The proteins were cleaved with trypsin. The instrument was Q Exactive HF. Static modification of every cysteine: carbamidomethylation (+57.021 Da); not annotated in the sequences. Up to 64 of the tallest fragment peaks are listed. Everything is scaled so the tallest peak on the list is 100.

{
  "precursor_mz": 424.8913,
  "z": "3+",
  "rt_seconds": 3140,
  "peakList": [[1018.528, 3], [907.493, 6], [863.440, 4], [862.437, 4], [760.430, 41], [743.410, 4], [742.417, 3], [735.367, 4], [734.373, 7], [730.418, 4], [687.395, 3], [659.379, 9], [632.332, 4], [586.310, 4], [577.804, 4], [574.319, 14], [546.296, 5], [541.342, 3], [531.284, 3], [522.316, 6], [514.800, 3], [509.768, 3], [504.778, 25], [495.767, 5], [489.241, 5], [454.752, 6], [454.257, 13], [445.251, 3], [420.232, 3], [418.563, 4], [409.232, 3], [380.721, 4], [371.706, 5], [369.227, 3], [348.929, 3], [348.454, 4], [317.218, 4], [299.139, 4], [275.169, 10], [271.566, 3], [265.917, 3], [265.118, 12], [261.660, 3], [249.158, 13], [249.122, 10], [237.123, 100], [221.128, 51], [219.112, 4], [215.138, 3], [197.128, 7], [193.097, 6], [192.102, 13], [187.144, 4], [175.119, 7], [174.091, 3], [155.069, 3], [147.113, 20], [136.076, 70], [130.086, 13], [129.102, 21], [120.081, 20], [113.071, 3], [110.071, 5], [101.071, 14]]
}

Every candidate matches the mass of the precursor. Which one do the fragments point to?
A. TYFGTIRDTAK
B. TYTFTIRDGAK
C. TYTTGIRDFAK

B, TYTFTIRDGAK.

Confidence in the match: secure, 99%
Annotated peaks: F immonium (120.081), y1-H2O+ (129.102), y1-NH3+ (130.086), Y immonium (136.076), y1+ (147.113), int(TI-CO) (187.144), int(TI-H2O) (197.128), int(TI) (215.138), int(TF-CO) (221.128), a2+ (237.123), int(TF) (249.122), b2+ (265.118), y3+ (275.169), y7++ (380.721), y8-H2O++ (445.251), y8++ (454.257), y9-H2O++ (495.767), y9++ (504.778), y5+ (546.296), y10-NH3++ (577.804), y10++ (586.310), y6+ (659.379), y7-H2O+ (742.417), y7-NH3+ (743.410), y7+ (760.430), y8+ (907.493)